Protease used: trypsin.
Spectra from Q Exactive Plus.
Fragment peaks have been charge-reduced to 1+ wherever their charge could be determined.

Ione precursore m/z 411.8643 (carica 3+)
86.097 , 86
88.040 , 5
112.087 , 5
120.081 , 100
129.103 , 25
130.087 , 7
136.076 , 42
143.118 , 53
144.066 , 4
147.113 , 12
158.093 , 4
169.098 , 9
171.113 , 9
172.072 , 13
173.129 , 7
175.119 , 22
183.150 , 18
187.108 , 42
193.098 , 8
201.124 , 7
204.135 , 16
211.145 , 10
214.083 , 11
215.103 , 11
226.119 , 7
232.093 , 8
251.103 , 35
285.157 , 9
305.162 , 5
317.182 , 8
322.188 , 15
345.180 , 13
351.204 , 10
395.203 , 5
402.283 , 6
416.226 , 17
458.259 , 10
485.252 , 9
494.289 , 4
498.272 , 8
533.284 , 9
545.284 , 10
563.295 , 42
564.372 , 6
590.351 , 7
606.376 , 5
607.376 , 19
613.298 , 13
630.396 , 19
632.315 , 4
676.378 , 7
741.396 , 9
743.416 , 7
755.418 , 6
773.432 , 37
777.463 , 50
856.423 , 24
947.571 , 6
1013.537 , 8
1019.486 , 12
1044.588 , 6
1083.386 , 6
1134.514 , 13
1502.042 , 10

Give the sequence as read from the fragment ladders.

The precursor has m/z 411.8643 and charge 3+, which gives a neutral mass of 1232.571 Da.

y series, reading in from the C-terminus, initial value water plus a proton (19.018):
y1 147.113: +128.095 = K
y2 204.135: +57.022 = G
y3 351.204: +147.069 = F
y4 498.272: +147.068 = F
y5 613.298: +115.026 = D
y6 741.396: +128.098 = K
y7 856.423: +115.027 = D
y8 1019.486: +163.063 = Y
y9 1134.514: +115.028 = D
From the last y ion up to MH+: 99.06 = V

Sequence matched: VDYDKDFFGK (theoretical mass 1232.571 Da).

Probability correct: 0.99
Ions assigned:
120.081: imm(F)
136.076: imm(Y)
187.108: a2+
129.103: y1-H2O+
856.423: y7+
204.135: y2+
613.298: y5+
1134.514: y9+
1019.486: y8+
147.113: y1+
215.103: b2+
351.204: y3+
741.396: y6+
498.272: y4+
130.087: y1-NH3+
88.040: imm(D)